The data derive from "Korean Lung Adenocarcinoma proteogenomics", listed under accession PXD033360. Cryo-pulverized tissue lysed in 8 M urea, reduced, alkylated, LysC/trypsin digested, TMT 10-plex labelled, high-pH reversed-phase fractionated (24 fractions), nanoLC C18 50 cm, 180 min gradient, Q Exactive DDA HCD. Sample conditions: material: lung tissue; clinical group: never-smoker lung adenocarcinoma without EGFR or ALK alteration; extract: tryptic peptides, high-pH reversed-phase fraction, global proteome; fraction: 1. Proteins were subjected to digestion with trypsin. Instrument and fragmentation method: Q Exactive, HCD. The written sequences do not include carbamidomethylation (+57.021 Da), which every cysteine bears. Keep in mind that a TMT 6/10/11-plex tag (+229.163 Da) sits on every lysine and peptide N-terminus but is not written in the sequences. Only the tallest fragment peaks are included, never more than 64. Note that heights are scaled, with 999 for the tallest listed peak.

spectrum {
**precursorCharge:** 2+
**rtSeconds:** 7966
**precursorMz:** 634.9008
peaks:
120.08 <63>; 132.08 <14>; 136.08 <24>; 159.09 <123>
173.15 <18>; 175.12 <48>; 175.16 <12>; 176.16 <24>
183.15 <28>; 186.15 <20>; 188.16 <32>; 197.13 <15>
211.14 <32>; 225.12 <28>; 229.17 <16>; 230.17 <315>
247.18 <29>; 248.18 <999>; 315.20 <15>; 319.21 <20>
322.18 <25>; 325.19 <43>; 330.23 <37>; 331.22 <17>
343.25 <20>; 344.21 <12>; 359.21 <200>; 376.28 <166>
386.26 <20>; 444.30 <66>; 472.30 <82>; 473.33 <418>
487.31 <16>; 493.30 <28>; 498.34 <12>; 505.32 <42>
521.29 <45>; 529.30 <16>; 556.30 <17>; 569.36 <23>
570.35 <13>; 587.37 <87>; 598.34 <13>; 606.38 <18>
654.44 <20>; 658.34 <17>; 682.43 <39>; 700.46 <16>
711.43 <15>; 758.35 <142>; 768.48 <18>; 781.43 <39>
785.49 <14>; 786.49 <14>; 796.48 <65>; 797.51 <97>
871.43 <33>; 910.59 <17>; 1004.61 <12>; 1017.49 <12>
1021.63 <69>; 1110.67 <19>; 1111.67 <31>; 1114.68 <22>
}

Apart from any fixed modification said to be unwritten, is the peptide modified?
Nope.

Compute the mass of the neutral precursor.
1267.787 Da, from (m/z − 1.00728) × 2.

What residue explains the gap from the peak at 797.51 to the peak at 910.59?
The spacing of 113.08 matches leucine or isoleucine (L/I), whose residue mass is 113.08.

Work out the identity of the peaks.
mz,ion
376.28,y1
700.46,y4
797.51,y5
910.59,y6
359.21,b1
472.30,b2
569.36,b3
331.22,a1
444.30,a2
230.17,tag ion

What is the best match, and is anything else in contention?
ELPPNLK
Est. probability: 90%

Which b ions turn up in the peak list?
b1, b2 and b3.

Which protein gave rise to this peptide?
Leucine-rich repeat-containing protein 27 (LRRC27, Q9C0I9), residues 286 to 292.